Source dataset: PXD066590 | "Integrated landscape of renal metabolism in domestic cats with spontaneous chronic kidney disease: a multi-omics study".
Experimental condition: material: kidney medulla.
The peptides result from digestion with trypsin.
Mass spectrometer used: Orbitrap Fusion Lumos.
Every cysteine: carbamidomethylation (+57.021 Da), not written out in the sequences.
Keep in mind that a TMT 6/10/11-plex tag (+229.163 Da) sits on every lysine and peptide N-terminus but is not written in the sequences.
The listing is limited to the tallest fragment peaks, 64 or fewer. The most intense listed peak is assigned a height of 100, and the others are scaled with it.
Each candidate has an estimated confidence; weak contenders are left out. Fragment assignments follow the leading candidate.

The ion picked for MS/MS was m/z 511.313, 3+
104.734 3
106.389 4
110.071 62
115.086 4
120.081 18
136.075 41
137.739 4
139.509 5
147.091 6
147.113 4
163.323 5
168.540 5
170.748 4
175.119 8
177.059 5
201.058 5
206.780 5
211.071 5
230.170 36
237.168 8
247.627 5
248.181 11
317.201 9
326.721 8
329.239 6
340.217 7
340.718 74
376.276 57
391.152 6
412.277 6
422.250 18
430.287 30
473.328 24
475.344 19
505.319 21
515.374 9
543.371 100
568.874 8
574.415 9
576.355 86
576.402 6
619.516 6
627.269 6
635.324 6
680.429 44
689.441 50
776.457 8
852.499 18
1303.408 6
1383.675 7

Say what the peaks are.
376.276: y1; 505.319: y2; 576.355: y3; 689.441: y4; 852.499: y5; 317.201: b1; 430.287: b2; 543.371: b3; 680.429: b4; 340.718: b4++; 422.250: b5++; 412.277: b2-H2O; 515.374: a3; 110.071: imm. H; 136.075: imm. Y; 230.170: tag ion

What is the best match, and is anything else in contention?
SILHYIAEK
Probability: 99%

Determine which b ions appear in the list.
b1, b2, b3, b4 and b5.